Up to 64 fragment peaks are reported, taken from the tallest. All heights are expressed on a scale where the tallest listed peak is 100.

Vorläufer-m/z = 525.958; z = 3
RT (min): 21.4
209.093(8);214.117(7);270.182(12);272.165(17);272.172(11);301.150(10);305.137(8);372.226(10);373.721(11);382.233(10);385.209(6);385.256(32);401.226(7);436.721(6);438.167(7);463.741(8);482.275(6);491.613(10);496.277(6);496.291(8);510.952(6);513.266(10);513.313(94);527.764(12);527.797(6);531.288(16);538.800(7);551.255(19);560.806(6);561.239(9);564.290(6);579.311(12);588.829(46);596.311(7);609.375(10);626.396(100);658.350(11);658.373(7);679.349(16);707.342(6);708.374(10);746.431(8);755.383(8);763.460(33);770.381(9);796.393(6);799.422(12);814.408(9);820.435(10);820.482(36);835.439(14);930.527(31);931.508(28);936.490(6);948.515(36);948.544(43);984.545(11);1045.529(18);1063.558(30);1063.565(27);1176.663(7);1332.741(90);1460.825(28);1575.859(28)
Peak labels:
- 272.172: y2 +PR
- 385.256: y3 +L
- 626.396: y5 +IQ
- 763.460: y6 +H
- 382.233: y6++
- 820.482: y7 +G
- 948.544: y8 +Q
- 1063.565: y9 +D
- 1176.663: y10 +L
- 588.829: y10++
- 1332.741: y12 +GV
- 1460.825: y13 +K
- 301.150: b3 +DKG
- 1063.558: b10
- 596.311: b11++ +Q
- 496.291: y4-NH3
- 609.375: y5-NH3
- 746.431: y6-NH3
- 373.721: y6-NH3++
- 931.508: y8-NH3
- 496.277: b5-NH3
- 796.393: b8-NH3
- 1575.859: prec
- 270.182: internal-GVL
- 385.209: internal-GVLD
Interpretation: DKGVLDQGHIQLPR [99%]
Modified residues: none | Elemental formula: C68H114N22O21 | Explained intensity: 55% | Cleavages seen: 12 of 13 | Taxon: Mus musculus | Order taken from the database: P13-R14

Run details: The biological material was derived from Mus musculus. Recorded for this sample: material: bone marrow myeloma cells; treatment: immunoprecipitation with anti-YBX1 antibody; extract: YBX1 immunoprecipitate, in-gel trypsin digest. Digestion of the proteins employed trypsin. The peptide ions were fragmented by CID; the mass spectrometer was Q Exactive HF.